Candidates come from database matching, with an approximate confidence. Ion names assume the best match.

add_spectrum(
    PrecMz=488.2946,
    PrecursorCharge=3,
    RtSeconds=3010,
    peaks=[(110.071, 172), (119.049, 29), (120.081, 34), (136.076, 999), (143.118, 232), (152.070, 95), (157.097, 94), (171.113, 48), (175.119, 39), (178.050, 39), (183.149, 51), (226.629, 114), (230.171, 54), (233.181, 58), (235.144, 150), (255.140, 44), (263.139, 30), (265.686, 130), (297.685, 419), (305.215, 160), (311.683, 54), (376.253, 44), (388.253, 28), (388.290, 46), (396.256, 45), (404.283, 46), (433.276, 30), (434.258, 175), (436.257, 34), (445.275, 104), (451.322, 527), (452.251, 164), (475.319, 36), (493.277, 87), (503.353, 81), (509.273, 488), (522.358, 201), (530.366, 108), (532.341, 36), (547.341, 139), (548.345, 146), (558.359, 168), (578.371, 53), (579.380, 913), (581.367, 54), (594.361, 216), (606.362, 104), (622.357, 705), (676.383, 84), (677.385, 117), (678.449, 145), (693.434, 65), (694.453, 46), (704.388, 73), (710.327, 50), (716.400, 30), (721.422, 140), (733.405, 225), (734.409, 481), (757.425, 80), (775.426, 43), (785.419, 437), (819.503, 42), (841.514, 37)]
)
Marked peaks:
451.322 → y1 +K(tmtpro)
522.358 → y2 +A
579.380 → y3 +G
678.449 → y4 +V
841.514 → y5 +Y
452.251 → b1 +(tmtpro)-M(ox)
509.273 → b2 +G
622.357 → b3 +I
785.419 → b4 +Y
445.275 → b2-CH4SO
558.359 → b3-CH4SO
721.422 → b4-CH4SO
594.361 → a3
757.425 → a4
143.118 → GI-CO internal
157.097 → VG internal
171.113 → GI internal
235.144 → YV-CO internal
263.139 → YV internal
136.076 → imm Y
305.215 → cleaved tag
Best match: (tmtpro)-M(ox)GIYVGAK(tmtpro) (0.90)
Mods: a TMTpro tag on the N-terminus, oxidation on M1 and a TMTpro tag on K8
Theoretical neutral mass: 1461.8511 Da
Cleavages seen: 7 of 7
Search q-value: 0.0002
Observed mass: 1461.862 Da

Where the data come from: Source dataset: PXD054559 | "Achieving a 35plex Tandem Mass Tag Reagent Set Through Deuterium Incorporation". Origin (species): Homo sapiens. Sample details: material: cells. Proteolysis was carried out with trypsin. Fragmentation by HCD.